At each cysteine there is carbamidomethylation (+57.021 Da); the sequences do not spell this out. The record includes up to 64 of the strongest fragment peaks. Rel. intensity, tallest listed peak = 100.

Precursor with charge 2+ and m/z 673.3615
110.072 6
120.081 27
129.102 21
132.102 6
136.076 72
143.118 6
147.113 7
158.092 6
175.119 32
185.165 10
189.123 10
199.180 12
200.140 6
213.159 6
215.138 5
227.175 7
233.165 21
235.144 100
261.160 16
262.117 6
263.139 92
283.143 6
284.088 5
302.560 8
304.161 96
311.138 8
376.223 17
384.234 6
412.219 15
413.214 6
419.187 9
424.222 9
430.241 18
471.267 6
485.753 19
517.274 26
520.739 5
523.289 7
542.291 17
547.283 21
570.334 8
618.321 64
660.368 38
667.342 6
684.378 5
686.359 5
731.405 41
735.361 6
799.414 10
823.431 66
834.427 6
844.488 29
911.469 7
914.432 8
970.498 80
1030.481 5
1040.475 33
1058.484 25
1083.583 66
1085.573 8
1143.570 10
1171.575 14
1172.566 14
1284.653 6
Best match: YVIFYIKDER, probability 0.99
Modifications: none | Calculated monoisotopic mass: 1344.7078 Da | Error: +0.5 ppm | Share of listed intensity explained: 64% | Bonds covered: 8 of 9 | Neutral mass: 1344.708 Da | Residues whose order the peaks leave open: Y1-V2
Identified fragments:
y_1: 175.119
y_2: 304.161
y_3: 419.187
y_4: 547.283
y_5: 660.368
y_6: 823.431
y_6^2+: 412.219
y_7: 970.498
y_7^2+: 485.753
y_8: 1083.583
y_8^2+: 542.291
b_2: 263.139
b_3: 376.223
b_4: 523.289
b_5: 686.359
y_1-NH3: 158.092
a_2: 235.144
internal VI-CO: 185.165
internal VI: 213.159
internal IF-CO: 233.165
internal IF: 261.160
internal FY-CO: 283.143
internal FY: 311.138
internal IFY: 424.222
immonium F: 120.081
immonium Y: 136.076

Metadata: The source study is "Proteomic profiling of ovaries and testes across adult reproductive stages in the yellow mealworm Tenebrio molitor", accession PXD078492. The sample material stems from Tenebrio molitor. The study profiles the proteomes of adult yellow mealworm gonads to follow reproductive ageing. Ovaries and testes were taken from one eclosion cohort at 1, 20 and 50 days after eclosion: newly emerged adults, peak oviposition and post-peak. Gonad proteins digested to peptides; EASY-nLC 1200 with C18 trap and 15 cm analytical column, 120-min gradient, Q Exactive HF, data-dependent acquisition. Conditions of this sample: material: ovary; time: 1 days post-eclosion. Digestion: trypsin. Instrument = Q Exactive HF; fragmentation = HCD.